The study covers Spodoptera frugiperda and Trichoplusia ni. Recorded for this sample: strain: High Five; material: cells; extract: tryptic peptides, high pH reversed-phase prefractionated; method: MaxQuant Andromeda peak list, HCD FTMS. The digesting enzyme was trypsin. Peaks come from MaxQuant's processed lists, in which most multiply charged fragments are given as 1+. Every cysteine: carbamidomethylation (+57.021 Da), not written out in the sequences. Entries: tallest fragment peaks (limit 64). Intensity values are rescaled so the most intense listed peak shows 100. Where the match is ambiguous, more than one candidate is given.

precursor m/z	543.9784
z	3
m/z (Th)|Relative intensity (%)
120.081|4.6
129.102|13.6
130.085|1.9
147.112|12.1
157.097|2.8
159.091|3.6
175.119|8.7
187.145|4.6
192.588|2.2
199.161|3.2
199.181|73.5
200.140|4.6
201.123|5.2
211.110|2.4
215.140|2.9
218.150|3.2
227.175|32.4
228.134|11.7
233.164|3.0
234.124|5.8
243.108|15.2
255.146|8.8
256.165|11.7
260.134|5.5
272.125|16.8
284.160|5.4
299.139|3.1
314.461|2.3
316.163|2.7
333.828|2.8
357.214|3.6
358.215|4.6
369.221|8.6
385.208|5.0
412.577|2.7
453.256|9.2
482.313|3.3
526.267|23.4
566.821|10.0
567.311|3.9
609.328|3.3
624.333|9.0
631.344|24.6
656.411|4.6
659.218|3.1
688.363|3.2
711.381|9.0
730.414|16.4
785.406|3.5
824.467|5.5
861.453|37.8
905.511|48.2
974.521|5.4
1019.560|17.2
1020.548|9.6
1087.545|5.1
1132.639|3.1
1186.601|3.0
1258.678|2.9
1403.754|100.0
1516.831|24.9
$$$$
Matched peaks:
| m/z | ion |
|---|---|
| 1403.75 | y13+ |
| 199.18 | a2+ |
| 905.51 | y8+ |
| 227.18 | b2+ |
| 1516.83 | y14+ |
| 1019.56 | y9+ |
| 272.13 | int(GVD) |
| 129.10 | y1-H2O+ |
| 147.11 | y1+ |
| 228.13 | int(IN) |
| 566.82 | y10++ |
| 453.26 | y8++ |
| 624.33 | y11++ |
| 201.12 | y2-NH3+ |
| 385.21 | int(IGVD) |
| 200.14 | y2-H2O+ |
| 609.33 | y5+ |
| 688.36 | int(PAKYEV) |
| 218.15 | y2+ |
| 1132.64 | y10+ |
| 157.10 | int(GV) |
| 130.09 | y1-NH3+ |
Assignment: IIGVDINPAKYEVAK
Chance of being right: 0.99
Chemical formula: C75H124N18O22
Theoretical neutral mass: 1628.9138 Da
Mass error: -0.2 ppm
Cleavages seen: 9 of 14
From protein: S-(hydroxymethyl)glutathione dehydrogenase (LOC113497863, A0A7E5VYK9)
Protein positions: 221-235
Organism: Trichoplusia ni
Precursor neutral mass: 1628.913 Da
Residues the ladder does not order: G3-V4, P8-K10, Y11-V13